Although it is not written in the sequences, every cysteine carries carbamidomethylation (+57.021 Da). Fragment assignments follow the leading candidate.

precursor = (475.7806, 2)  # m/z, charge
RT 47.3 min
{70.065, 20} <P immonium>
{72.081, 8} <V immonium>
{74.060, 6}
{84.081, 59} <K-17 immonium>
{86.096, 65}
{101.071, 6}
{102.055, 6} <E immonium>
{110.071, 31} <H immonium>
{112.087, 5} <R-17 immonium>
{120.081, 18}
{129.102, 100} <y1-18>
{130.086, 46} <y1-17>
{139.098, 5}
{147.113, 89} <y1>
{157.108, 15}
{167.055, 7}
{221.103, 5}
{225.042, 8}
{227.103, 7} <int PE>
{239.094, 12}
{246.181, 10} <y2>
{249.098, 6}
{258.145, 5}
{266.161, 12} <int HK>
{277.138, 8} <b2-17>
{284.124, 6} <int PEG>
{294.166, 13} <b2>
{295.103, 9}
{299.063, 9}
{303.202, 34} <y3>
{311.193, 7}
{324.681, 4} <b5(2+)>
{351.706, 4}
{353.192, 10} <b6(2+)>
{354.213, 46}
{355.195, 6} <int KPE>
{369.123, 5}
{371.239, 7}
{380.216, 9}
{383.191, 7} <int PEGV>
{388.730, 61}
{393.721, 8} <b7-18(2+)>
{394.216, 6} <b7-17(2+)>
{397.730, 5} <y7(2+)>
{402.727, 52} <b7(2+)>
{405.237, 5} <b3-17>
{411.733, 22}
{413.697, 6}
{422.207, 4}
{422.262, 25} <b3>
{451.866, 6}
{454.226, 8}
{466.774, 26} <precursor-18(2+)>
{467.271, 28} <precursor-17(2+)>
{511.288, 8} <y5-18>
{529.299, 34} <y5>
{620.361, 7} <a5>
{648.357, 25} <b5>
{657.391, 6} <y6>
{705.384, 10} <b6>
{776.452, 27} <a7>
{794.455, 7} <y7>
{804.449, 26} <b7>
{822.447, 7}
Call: RHKPEGVK
Match probability: 0.99
Calculated monoisotopic mass: 949.5457 Da
Mass error: +0.9 ppm
Intensity explained: 68%
Bond coverage: 6 of 7
Organism: Helicobacter pylori
Precursor neutral mass: 949.547 Da
Stretches of unproven order: P4-E5

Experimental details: The sample: organism: Helicobacter pylori. The peptides come from proteins digested with trypsin.